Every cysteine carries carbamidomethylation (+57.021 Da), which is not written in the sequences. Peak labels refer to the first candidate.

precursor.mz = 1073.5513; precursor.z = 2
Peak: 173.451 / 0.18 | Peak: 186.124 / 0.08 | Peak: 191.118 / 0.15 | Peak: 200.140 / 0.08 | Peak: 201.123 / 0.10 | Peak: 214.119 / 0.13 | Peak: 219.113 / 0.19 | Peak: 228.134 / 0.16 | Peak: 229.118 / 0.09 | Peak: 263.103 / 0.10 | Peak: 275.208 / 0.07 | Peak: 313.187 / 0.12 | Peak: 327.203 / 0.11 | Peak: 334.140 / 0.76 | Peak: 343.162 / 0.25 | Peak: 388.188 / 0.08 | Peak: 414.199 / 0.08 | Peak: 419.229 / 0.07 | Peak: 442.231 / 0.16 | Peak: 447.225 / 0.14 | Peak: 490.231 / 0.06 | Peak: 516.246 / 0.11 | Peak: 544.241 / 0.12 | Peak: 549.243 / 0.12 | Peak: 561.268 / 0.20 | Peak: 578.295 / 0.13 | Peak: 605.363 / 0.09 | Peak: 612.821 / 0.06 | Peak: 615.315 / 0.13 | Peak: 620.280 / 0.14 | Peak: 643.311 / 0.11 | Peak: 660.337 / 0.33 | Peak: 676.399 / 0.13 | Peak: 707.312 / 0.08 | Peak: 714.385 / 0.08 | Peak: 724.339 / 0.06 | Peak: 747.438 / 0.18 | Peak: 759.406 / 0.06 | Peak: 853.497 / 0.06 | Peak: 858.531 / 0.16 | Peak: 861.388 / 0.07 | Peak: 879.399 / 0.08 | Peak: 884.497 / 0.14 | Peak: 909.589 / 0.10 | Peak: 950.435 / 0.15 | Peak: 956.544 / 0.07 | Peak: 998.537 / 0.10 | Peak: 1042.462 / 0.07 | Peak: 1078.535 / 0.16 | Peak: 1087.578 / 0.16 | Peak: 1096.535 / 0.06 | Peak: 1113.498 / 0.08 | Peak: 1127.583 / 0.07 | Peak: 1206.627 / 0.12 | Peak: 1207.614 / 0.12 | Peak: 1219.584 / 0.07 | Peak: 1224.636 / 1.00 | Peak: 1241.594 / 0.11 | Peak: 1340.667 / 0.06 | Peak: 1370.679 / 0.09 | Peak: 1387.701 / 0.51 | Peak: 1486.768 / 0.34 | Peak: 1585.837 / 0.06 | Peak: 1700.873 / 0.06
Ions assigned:
y2 +KK	275.208
y6	605.363
y7 +A	676.399
y8 +A	747.438
y9 +H	884.497
y10 +N	998.537
y11 +E	1127.583
y12 +P	1224.636
y12(2+)	612.821
y13 +Y	1387.701
y14 +V	1486.768
y15 +V	1585.837
b2 +AF	219.113
b3 +D	334.140
b4 +L	447.225
b5 +N	561.268
b6 +V	660.337
b7 +V	759.406
y12-H2O	1206.627
y12-NH3	1207.614
y13-NH3	1370.679
b5-NH3	544.241
b6-NH3	643.311
a2	191.118
a4	419.229
internal NV-CO	186.124
internal AK	200.140
internal DL-CO	201.123
internal NV	214.119
internal LN	228.134
internal DL	229.118
internal FD	263.103
internal NVV	313.187
internal LNV	327.203
internal DLN	343.162
internal DLNV	442.231
internal FDLN	490.231
internal PENHA	549.243
internal PENHAA	620.280
Best candidate: AFDLNVVYPENHAASTAAKK
Est. probability: 0.99
Modifications: none
Chemical formula: C96H148N26O30
Calculated monoisotopic mass: 2145.0855 Da
Mass error: +1.2 ppm
Intensity explained: 74%
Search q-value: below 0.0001
From protein: R-phenyllactate dehydratase, medium subunit (fldB, D5RC20)
Organism: Fusobacterium nucleatum
Order not shown by the fragments: A1-F2, S15-A18

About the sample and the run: This one is from Fusobacterium nucleatum subsp. nucleatum ATCC 23726. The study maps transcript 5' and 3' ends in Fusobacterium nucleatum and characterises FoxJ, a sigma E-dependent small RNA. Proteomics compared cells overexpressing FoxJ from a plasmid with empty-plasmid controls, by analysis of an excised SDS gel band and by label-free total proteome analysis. Peptides were produced with trypsin as the protease. Mass spectrometer Orbitrap Fusion, fragmentation HCD.